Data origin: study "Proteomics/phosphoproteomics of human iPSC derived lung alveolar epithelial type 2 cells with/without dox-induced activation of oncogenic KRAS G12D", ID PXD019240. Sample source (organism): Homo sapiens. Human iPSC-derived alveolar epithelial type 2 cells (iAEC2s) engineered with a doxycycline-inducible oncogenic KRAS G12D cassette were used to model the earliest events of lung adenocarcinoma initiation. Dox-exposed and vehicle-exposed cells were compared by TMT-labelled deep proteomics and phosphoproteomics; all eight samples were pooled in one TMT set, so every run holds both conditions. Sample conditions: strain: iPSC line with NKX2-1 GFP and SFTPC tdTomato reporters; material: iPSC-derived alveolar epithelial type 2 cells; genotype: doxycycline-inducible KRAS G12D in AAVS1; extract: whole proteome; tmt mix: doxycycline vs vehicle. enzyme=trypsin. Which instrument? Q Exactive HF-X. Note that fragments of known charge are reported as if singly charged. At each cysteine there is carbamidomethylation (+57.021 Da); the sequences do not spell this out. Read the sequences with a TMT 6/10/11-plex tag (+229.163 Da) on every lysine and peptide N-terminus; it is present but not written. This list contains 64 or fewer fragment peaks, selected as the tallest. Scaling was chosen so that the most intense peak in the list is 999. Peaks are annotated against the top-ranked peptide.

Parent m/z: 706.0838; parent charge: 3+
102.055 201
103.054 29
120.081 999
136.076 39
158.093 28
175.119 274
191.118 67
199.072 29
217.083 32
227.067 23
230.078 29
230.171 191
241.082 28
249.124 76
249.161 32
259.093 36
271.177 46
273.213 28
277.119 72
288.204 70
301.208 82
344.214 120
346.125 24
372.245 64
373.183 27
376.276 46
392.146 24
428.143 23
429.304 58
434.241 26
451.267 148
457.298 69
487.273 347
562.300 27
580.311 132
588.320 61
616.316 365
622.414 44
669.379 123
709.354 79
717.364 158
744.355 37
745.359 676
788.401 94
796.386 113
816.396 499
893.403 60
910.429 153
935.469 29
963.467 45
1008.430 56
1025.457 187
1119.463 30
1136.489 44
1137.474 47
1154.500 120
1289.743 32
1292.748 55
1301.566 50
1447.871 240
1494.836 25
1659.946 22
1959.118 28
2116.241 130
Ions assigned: {"376.276": "y1 +K", "622.414": "y3 +FV", "1447.871": "y9", "1659.946": "y11 +PD", "344.214": "b1 +N", "457.298": "b2 +L", "669.379": "b4 +PD", "1494.836": "b10", "429.304": "a2", "2116.241": "p", "120.081": "imm(F)", "230.171": "intact tag"}
Best match: NLPDPGKAQDFVK
Confidence: 90%
Modifications: only the fixed ones
Backbone bonds with an ion: 5 of 12
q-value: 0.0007
Source protein: Sister chromatid cohesion protein PDS5 homolog A (PDS5A, Q29RF7)
Location: 545-557
Organism: Homo sapiens